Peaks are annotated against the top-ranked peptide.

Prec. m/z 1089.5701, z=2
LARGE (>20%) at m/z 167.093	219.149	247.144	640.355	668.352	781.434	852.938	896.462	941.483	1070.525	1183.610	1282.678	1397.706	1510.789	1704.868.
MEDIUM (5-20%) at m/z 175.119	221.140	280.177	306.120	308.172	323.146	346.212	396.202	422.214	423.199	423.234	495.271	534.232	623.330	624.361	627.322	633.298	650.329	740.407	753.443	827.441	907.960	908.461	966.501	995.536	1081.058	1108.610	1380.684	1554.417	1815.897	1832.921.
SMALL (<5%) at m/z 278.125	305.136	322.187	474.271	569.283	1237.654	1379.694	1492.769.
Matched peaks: 175.119 y1 +R, 322.187 y2 +F, 423.234 y3 +T, 627.322 y5 +GF, 740.407 y6 +L, 827.441 y7 +S, 941.483 y8 +N, 1070.525 y9 +E, 1183.610 y10 +L, 1282.678 y11 +V, 1397.706 y12 +D, 1510.789 y13 +I, 1704.868 y14 +H[+57.0215], 852.938 y14++, 1832.921 y15 +Q, 966.501 y16++ +V, 247.144 b2 +VF, 346.212 b3 +V, 474.271 b4 +Q, 668.352 b5 +H[+57.0215], 781.434 b6 +I, 896.462 b7 +D, 995.536 b8 +V, 1108.610 b9 +L, 1237.654 b10 +E, 1379.694 y12-H2O, 1380.684 y12-NH3, 1492.769 y13-H2O, 1815.897 y15-NH3, 907.960 y15-H2O++, 908.461 y15-NH3++, 219.149 a2, 640.355 a5, 753.443 a6, 1081.058 parent-NH3++, 280.177 int(H[+57.0215]I-CO), 308.172 int(H[+57.0215]I), 323.146 int(QH[+57.0215]), 422.214 int(VQH[+57.0215]), 423.199 int(H[+57.0215]ID), 569.283 int(FVQH[+57.0215])
Call: VFVQH[+57.0215]IDVLENSLGFTFR
Confidence: 0.90
Modifications: carbamidomethylation on H5
Elemental formula: C101H152N26O28
Monoisotopic mass: 2177.1269 Da
Error: -0.6 ppm
Bond coverage: 15 of 17
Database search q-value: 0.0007
Protein: Alpha-2u globulin (Obp3, Q63213)
Observed mass: 2177.126 Da
Order not shown by the fragments: V1-F2, G14-F15

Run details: The sample was obtained from Rattus norvegicus. Sample details: method: nanoLC-MS/MS, data-dependent acquisition, label-free. enzyme=trypsin.